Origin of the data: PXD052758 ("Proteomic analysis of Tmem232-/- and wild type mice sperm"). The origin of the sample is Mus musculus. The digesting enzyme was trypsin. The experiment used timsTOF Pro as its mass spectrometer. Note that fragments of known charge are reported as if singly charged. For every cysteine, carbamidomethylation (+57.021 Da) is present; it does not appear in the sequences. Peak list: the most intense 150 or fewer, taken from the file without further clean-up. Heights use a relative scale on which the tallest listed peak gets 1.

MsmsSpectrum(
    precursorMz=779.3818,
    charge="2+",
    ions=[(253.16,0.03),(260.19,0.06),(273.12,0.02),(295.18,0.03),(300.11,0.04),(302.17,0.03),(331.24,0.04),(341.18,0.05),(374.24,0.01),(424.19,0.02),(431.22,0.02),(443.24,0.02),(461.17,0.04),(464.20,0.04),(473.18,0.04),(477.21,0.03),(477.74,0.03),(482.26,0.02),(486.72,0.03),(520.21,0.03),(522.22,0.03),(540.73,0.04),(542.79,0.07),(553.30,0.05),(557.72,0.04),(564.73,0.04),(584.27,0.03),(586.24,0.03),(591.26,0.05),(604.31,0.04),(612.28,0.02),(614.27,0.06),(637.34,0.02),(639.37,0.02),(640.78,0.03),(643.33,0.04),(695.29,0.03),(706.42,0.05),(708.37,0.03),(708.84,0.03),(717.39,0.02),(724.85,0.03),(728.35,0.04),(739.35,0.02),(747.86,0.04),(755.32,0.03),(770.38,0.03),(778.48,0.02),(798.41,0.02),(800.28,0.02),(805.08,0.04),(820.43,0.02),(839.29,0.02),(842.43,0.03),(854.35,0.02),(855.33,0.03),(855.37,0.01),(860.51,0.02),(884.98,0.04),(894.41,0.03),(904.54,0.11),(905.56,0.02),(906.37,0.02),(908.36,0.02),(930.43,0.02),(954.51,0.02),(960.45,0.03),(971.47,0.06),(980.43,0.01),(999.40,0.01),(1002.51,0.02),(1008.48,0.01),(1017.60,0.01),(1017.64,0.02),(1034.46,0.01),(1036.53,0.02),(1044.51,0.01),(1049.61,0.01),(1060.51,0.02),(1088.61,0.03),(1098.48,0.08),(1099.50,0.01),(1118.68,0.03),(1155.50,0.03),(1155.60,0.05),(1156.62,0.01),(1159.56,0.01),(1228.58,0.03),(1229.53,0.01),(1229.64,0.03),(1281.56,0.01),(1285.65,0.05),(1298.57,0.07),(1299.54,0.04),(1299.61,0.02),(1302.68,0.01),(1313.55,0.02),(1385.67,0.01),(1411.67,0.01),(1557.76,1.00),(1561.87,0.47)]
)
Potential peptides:
1. GSQGGLSQDFVEALK with a sodium ion in place of a proton (+21.982 Da); the site is not settled (confidence 0.40)
Neutral mass: 1556.749 Da
Labelled peaks: 260.19 (y2+), 273.12 (b3+), 331.24 (y3+), 443.24 (y4-NH3+), 477.74 (y8-NH3++), 643.33 (y12++), 706.42 (y6+), 770.38 (prec-H2O++), 971.47 (y8+), 999.40 (b10+), 1098.48 (b11+), 1281.56 (b13-NH3+), 1285.65 (y12+), 1298.57 (b13+), 1411.67 (b14+), 1557.76 (prec+)